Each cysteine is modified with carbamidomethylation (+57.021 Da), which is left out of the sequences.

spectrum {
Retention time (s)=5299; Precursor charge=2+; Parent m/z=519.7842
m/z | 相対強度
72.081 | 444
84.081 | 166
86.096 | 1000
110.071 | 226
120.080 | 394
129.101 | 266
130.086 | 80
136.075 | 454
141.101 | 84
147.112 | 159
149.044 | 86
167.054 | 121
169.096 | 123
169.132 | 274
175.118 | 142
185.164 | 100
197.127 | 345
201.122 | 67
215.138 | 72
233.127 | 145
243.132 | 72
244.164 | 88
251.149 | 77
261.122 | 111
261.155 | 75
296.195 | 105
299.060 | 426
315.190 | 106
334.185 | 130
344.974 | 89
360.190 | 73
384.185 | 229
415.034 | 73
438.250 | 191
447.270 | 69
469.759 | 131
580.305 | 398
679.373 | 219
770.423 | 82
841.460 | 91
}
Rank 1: YPVVPVHLD 98%
PTMs: none
Theoretical neutral mass: 1037.5546 Da
Error: -0.7 ppm
Explained intensity: 59%
Precursor neutral mass: 1037.554 Da
Fragment annotation: 72.08 -> V immonium, 86.10 -> L/I immonium, 110.07 -> H immonium, 136.08 -> Y immonium, 169.13 -> int(PV-28), 197.13 -> int(PV), 233.13 -> a2, 251.15 -> int(HL), 261.12 -> b2, 296.20 -> int(PVV), 334.19 -> int(PVH), 360.19 -> b3, 384.19 -> y3, 438.25 -> y8^2+, 447.27 -> int(PVHL), 580.31 -> y5, 679.37 -> y6

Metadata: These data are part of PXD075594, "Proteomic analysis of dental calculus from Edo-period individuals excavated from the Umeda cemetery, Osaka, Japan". Taxon: Homo sapiens. Conditions of this sample: material: dental calculus (archaeological). Digestion of the proteins employed trypsin. The instrument in this experiment was Q Exactive Plus; ions were fragmented by HCD.